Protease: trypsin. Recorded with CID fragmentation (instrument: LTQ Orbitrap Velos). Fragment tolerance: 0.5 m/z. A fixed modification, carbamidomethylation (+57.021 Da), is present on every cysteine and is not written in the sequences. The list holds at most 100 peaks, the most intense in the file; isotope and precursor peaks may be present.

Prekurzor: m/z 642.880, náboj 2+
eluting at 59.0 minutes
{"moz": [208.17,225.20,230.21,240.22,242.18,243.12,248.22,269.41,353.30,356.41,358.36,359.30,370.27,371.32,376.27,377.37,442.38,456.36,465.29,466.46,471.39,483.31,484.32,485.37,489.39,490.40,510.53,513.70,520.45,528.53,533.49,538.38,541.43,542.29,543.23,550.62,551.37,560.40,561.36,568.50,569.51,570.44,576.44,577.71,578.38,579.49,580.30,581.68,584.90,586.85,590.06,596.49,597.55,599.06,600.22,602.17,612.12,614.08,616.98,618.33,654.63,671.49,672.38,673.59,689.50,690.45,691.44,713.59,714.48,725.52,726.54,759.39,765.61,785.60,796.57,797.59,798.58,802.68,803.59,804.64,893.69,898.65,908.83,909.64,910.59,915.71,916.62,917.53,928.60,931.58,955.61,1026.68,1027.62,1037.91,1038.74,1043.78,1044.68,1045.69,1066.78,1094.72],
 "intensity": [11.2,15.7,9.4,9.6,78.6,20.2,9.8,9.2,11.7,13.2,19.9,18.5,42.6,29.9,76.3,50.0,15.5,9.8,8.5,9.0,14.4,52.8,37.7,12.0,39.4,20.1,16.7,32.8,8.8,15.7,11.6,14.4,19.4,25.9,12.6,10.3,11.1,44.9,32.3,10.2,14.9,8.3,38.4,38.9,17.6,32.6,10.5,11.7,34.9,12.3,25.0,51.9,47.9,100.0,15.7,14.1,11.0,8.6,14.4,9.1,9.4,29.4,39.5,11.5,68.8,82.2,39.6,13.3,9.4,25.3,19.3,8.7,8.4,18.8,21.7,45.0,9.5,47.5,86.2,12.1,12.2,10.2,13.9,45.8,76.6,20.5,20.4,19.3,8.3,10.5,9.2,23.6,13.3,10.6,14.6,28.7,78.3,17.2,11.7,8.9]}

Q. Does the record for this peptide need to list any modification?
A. No modifications to list.

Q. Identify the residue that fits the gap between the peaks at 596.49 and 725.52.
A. The residue matching the gap of 129.03 is glutamate (E), residue mass 129.04.

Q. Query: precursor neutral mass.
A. Result 1283.745 Da; calc: (m/z − 1.00728) × 2.

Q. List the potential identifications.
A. LQQLIEALKGTA, confident

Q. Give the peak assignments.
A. [(248.22, "y3"), (376.27, "y4"), (489.39, "y5"), (560.40, "y6"), (689.50, "y7"), (802.68, "y8"), (915.71, "y9"), (1043.78, "y10"), (242.18, "b2"), (370.27, "b3"), (483.31, "b4"), (596.49, "b5"), (725.52, "b6"), (796.57, "b7"), (909.64, "b8"), (1094.72, "b10"), (230.21, "y3-18"), (471.39, "y5-18"), (671.49, "y7-18"), (1026.68, "y10-17"), (225.20, "b2-17"), (353.30, "b3-17"), (465.29, "b4-18"), (578.38, "b5-18"), (1027.62, "y10-17 M+1")]

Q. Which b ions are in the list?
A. b2, b3, b4, b5, b6, b7, b8 and b10.

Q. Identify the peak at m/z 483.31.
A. It is b4 at m/z 483.31: the first 4 residues (LQQL), charge 1+.